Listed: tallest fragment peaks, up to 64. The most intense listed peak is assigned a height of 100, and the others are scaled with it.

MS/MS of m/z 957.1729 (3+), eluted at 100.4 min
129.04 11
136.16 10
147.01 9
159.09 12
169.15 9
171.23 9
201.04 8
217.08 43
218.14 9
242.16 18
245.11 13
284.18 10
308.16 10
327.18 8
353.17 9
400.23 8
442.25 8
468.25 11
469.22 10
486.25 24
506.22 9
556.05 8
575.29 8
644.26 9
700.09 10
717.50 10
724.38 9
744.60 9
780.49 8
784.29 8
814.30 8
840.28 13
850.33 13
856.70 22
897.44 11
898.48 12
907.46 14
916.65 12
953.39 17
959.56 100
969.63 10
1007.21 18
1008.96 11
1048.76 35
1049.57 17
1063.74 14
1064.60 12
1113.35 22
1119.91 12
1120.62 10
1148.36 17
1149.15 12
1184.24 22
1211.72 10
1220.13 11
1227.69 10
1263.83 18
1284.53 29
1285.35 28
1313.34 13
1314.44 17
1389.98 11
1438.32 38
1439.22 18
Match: MITSAAGILSLLDEDEPQLKEFALHK
How sure: high, 90%
Molecular formula: C128H209N31O41S
Error: +0.9 ppm
Matched intensity: 22%
Cleavages seen: 8 of 25
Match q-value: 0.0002
Measured neutral mass: 2868.497 Da
Assignments: 129.04 is y1-H2O, 147.01 is y1, 217.08 is a2, 245.11 is b2, 284.18 is y2, 468.25 is y4, 486.25 is b5-H2O, 575.29 is b6, 644.26 is b13^2, 744.60 is y6, 784.29 is y13-NH3^2, 850.33 is y14^2, 1063.74 is b20^2, 1148.36 is y20^2, 1313.34 is y24^2

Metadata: Origin (species): Xenopus laevis. Sample details: material: egg extract; extract: biotinylated H3.3 N-terminal tail peptide pull-down, streptavidin beads. The digestion used trypsin. Fragmentation by HCD; spectra measured on Orbitrap Fusion. Fragment m/z values are accurate only to about 0.5.